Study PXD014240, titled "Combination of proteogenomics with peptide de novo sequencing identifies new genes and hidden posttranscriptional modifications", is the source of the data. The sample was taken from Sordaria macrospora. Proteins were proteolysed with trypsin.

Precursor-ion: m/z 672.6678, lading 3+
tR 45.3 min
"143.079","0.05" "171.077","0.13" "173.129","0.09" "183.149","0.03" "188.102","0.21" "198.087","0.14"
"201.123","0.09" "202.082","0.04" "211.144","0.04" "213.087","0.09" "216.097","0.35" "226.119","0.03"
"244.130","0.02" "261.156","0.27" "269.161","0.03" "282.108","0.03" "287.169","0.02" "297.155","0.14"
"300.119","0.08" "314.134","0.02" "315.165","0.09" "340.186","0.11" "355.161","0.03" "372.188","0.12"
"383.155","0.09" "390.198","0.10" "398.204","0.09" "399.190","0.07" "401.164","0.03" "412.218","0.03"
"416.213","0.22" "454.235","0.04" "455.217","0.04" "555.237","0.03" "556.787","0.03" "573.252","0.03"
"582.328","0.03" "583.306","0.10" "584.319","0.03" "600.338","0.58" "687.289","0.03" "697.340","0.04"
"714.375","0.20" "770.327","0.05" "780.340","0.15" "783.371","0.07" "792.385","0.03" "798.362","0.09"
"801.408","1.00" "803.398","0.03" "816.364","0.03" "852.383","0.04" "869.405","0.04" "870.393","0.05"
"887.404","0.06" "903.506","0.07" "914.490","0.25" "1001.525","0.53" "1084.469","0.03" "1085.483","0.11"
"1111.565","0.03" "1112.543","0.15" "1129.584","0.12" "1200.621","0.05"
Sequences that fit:
1) NTVTPDSTAQSISNPLENK (firm)
Modified residues: none
Theoretical neutral mass: 2014.9807 Da
Mass error: +0.4 ppm
Cleavages seen: 12 of 18
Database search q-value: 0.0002
Protein match: Uncharacterized protein (SMACR_06292, A0A8S8ZWH9)
Residues: 28-46
Organism: Sordaria macrospora
Observed mass: 2014.982 Da
Order not fixed by the main ion series: N1-T2, P5-T8, P15-L16, N18-K19
Peak assignments:
"143.079","0.05" [?] "171.077","0.13" [?] "173.129","0.09" [internal TV-CO] "183.149","0.03" [internal PL-CO] "188.102","0.21" [a2+] "198.087","0.14" [b2-H2O+]
"201.123","0.09" [internal TV] "202.082","0.04" [internal SN] "211.144","0.04" [internal PL] "213.087","0.09" [internal PD] "216.097","0.35" [b2+] "226.119","0.03" [?]
"244.130","0.02" [y2-NH3+] "261.156","0.27" [y2+] "269.161","0.03" [?] "282.108","0.03" [internal PDS-H2O] "287.169","0.02" [a3+] "297.155","0.14" [b3-H2O+]
"300.119","0.08" [internal PDS] "314.134","0.02" [internal TPD] "315.165","0.09" [b3+] "340.186","0.11" [internal PLE] "355.161","0.03" [?] "372.188","0.12" [y3-H2O+]
"383.155","0.09" [?] "390.198","0.10" [y3+] "398.204","0.09" [b4-H2O+] "399.190","0.07" [b4-NH3+] "401.164","0.03" [internal TPDS] "412.218","0.03" [internal ISNP]
"416.213","0.22" [b4+] "454.235","0.04" [?] "455.217","0.04" [?] "555.237","0.03" [?] "556.787","0.03" [y10-NH3++] "573.252","0.03" [?]
"582.328","0.03" [y5-H2O+] "583.306","0.10" [y5-NH3+] "584.319","0.03" [?] "600.338","0.58" [y5+] "687.289","0.03" [?] "697.340","0.04" [?]
"714.375","0.20" [y6+] "770.327","0.05" [?] "780.340","0.15" [?] "783.371","0.07" [?] "792.385","0.03" [y15-NH3++] "798.362","0.09" [b8-H2O+]
"801.408","1.00" [y7+] "803.398","0.03" [?] "816.364","0.03" [b8+] "852.383","0.04" [?] "869.405","0.04" [b9-H2O+] "870.393","0.05" [?]
"887.404","0.06" [b9+] "903.506","0.07" [?] "914.490","0.25" [y8+] "1001.525","0.53" [y9+] "1084.469","0.03" [?] "1085.483","0.11" [b11-NH3+]
"1111.565","0.03" [y10-H2O+] "1112.543","0.15" [?] "1129.584","0.12" [y10+] "1200.621","0.05" [y11+]